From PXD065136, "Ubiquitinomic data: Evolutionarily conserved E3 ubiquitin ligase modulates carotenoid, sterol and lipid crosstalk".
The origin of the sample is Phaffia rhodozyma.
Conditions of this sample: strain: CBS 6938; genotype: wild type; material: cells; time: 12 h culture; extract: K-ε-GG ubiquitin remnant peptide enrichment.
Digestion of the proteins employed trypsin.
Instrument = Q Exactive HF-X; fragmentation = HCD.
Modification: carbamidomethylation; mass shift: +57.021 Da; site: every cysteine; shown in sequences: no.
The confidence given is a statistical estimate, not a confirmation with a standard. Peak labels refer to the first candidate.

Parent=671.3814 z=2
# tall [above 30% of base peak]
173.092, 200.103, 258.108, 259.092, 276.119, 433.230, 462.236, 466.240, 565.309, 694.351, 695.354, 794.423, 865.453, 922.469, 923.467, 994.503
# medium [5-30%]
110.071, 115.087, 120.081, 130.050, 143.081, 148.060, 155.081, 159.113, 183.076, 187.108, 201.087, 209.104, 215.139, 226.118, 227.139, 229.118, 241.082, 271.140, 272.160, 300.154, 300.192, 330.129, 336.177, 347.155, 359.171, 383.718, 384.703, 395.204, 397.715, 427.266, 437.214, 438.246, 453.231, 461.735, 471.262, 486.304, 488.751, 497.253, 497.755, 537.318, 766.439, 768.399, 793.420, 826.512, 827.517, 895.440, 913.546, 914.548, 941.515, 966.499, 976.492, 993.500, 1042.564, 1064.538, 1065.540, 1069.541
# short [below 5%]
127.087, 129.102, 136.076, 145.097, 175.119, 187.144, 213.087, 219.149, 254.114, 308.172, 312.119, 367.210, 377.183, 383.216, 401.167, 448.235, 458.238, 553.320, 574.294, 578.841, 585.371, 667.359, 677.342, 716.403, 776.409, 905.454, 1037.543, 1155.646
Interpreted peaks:
y8: 941.515
y8^2: 471.262
b2: 187.108
a2: 159.113
y9: 1042.564
b3: 300.192
y1: 175.119
y6: 716.403
y10: 1155.646
y4-NH3: 458.238
Peptide call: SVITPQLQQTAR
Match probability: 0.90
Elemental formula: C57H100N18O19
Calculated mass: 1340.7412 Da
Mass error: +5.2 ppm
Share of listed intensity explained: 6%
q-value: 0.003
Order taken from the database: S1-V2, P5-Q6, L7-A11